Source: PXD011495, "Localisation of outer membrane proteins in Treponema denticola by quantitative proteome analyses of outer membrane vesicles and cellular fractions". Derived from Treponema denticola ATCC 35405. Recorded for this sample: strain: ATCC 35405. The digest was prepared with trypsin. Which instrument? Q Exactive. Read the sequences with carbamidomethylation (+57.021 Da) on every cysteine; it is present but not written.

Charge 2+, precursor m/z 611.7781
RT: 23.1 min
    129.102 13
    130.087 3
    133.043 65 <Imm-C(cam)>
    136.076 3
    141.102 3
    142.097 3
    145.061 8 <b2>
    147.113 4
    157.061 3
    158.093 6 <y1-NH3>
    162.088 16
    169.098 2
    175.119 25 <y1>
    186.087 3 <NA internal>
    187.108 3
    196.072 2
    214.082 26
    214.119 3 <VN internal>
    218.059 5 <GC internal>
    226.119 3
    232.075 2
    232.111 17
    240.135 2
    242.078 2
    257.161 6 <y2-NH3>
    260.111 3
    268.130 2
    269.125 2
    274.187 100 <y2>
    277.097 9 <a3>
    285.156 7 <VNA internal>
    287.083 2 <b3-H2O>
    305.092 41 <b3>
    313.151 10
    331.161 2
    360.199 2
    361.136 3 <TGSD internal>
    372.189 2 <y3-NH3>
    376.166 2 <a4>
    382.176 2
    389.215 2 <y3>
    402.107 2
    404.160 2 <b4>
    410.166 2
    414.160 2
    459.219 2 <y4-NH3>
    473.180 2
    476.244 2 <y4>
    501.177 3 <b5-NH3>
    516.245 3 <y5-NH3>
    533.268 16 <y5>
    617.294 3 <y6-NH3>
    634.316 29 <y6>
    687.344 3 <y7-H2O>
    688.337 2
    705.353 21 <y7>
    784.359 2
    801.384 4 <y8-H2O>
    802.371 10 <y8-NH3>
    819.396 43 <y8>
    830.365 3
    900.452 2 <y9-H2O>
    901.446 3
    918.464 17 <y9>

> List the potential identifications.
SGCVNATGSDVR 0.99

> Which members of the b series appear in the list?
b2, b3 and b4.

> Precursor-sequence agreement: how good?
Computed m/z 611.7777, giving +0.7 ppm error.

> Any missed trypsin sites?
None were missed.

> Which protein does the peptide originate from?
Glycine reductase complex protein GrdC (grdC, Q73R51), residues 244 to 255.